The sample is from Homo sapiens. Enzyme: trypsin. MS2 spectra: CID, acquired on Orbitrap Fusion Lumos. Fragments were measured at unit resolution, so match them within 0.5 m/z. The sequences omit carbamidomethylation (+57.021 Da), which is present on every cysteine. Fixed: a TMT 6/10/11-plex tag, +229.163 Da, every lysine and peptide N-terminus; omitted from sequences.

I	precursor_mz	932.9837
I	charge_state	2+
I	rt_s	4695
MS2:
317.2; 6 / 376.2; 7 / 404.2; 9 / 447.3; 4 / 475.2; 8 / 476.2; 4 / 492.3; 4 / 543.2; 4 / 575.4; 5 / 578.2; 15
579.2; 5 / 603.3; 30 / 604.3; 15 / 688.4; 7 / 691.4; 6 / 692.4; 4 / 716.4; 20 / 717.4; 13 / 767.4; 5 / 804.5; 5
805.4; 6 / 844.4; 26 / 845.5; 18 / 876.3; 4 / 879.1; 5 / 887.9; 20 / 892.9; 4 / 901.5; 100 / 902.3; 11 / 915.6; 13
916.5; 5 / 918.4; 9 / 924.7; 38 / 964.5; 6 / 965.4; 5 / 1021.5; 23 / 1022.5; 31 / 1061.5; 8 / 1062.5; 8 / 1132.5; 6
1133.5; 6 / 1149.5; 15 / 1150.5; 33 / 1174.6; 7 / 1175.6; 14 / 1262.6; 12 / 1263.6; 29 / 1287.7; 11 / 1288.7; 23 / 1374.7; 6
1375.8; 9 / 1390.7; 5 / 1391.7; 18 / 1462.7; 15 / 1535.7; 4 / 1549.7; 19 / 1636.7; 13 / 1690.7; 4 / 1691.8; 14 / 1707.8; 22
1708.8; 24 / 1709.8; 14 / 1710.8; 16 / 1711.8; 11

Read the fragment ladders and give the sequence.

The precursor ion at m/z 932.9837 carries charge 2+, so its neutral mass is 1863.953 Da.

y series, reading in from the C-terminus, initial value water plus a proton (19.018):
y 578.2: +559.2 = a gap of unknown composition
y 691.4: +113.2 = L/I
y 804.5: +113.1 = L/I
y 964.5: +160.0 = C(+57.02)
y 1021.5: +57.0 = G
y 1149.5: +128.0 = Q
y 1262.6: +113.1 = L/I
y 1390.7: +128.1 = Q
Whole peptide (MH+) minus the last y ion: 474.3 = a gap consistent with M + N, after taking off the terminal +229.16

b series, N-terminal end first, starting from the mass of a proton (1.007):
b1 317.2: +316.2 = S with the terminal +229.16
b2 404.2: +87.0 = S
b3 475.2: +71.0 = A
b4 603.3: +128.1 = Q
b5 716.4: +113.1 = L/I
b6 844.4: +128.0 = Q
b7 901.5: +57.1 = G
b8 1061.5: +160.0 = C(+57.02)
b9 1174.6: +113.1 = L/I
b10 1287.7: +113.1 = L/I
b11 1374.7: +87.0 = S
b 1690.7: +316.0 = a gap consistent with C(+57.02) + R
MH+ minus water minus the last b ion: 156.2 = R

What the steps support is SSAQLQGCLLS(316.0 Da)R; they leave the rest open. Read L as L or I.

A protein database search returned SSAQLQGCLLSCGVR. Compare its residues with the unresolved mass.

316.0 Da is C[Carbamidomethyl]GV, whose residues add up to 316.121.
Peptide mass: 1863.950 Da (calculated).

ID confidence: 0.99
Explained peaks: 901.5 is b_7, 603.3 is b_4, 844.4 is b_6, 1021.5 is y_9, 716.4 is b_5, 845.5 is b_6 isotope, 1149.5 is y_10, 578.2 is y_5, 604.3 is b_4 isotope, 1262.6 is y_11, 902.3 is b_7 isotope, 1287.7 is b_10, 404.2 is b_2, 1061.5 is b_8, 475.2 is b_3, 376.2 is a_2, 1174.6 is b_9, 688.4 is a_5, 1132.5 is y_10-NH3, 1374.7 is b_11, 691.4 is y_6, 317.2 is b_1, 964.5 is y_8, 804.5 is y_7, 579.2 is y_5 isotope, 1390.7 is y_12, 447.3 is a_3, 1690.7 is b_14